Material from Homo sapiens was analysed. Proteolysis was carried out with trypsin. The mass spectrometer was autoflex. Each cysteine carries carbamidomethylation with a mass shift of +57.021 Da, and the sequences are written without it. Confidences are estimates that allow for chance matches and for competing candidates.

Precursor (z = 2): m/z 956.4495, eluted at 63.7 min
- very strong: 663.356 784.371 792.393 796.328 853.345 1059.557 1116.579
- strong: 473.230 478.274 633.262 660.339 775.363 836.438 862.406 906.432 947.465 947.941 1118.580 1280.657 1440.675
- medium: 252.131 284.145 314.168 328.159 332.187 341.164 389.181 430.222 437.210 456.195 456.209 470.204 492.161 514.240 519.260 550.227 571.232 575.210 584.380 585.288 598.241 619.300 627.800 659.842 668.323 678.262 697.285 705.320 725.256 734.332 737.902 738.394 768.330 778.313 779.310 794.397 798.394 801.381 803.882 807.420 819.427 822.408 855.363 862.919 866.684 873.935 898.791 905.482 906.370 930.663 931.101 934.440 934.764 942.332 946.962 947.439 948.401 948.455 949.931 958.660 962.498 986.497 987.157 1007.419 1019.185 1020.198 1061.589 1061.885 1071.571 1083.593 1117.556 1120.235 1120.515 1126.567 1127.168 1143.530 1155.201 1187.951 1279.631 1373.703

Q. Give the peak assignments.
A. y4 (478.274); y6 +GQ (663.356); y7 +E (792.393); y8 +I (905.482); y9 +G (962.498); y10 +P (1059.557); y11 +G (1116.579); y12 +Y (1279.631); y14^2+ +QC (784.371); y16^2+ +GV (862.406); b5 (473.230); b6 +C (633.262); b7 +Y (796.328); b8 +G (853.345); b10 +PG (1007.419); b11 +I (1120.515); y7-NH3 (775.363); b5-NH3 (456.209); b7-H2O (778.313); b7-NH3 (779.310); a7 (768.330); precursor-H2O^2+ (947.439); precursor-NH3^2+ (947.941)

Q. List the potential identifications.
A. TSGVQCYGPGIEGQGVFR
Estimated confidence: 0.99

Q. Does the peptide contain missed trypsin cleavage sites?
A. No missed sites.

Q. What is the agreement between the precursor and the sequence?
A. The calculated m/z comes out at 956.4545, for an error of -5.3 ppm.